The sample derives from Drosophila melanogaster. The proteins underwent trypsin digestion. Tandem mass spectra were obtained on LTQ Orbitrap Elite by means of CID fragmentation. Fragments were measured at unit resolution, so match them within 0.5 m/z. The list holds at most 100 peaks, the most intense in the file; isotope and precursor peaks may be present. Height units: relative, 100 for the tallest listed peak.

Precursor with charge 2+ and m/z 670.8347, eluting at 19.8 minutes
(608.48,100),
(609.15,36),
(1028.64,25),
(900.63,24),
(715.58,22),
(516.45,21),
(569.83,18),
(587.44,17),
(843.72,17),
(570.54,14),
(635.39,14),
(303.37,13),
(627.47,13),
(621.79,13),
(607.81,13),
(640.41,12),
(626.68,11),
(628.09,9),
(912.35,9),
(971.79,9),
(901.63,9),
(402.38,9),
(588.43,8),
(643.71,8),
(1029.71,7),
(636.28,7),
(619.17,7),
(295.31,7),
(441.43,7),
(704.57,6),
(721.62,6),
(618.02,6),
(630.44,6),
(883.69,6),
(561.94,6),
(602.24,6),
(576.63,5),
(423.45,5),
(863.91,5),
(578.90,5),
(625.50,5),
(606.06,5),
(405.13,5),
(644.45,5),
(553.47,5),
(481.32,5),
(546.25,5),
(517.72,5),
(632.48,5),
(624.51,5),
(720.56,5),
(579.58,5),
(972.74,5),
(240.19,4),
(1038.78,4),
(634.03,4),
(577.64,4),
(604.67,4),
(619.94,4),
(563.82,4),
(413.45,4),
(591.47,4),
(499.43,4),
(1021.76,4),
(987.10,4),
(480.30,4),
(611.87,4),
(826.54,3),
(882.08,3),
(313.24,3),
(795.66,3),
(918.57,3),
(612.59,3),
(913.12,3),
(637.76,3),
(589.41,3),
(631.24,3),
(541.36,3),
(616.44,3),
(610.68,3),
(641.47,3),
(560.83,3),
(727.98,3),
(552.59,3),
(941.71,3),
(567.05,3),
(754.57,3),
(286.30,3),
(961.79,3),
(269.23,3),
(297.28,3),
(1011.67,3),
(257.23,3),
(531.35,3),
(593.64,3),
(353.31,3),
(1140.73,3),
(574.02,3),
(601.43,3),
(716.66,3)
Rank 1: SPQGAGQQANVQR [99%]
Mods: none; Elemental formula: C53H89N21O20; Calculated mass: 1339.6593 Da; Bonds covered: 10 of 12; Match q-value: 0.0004; From protein: Sponge, isoform E (spg, Q9VAS8); Protein positions: 1553-1565; Protein's organism: Drosophila melanogaster
What each peak is: 303.37 = y2 +QR; 402.38 = y3 +V; 516.45 = y4 +N; 587.44 = y5 +A; 715.58 = y6 +Q; 843.72 = y7 +Q; 900.63 = y8 +G; 971.79 = y9 +A; 1028.64 = y10 +G; 627.47 = y12^2+ +PQ; 313.24 = b3 +SPQ; 441.43 = b5 +GA; 754.57 = b8 +GQQ; 286.30 = y2-17; 499.43 = y4-17; 826.54 = y7-17; 1011.67 = y10-17; 295.31 = b3-18; 353.31 = b4-17; 423.45 = b5-18; 480.30 = b6-18; 481.32 = b6-17; 608.48 = b7-18; 588.43 = y5 isotope; 716.66 = y6 isotope; 901.63 = y8 isotope; 972.74 = y9 isotope; 1029.71 = y10 isotope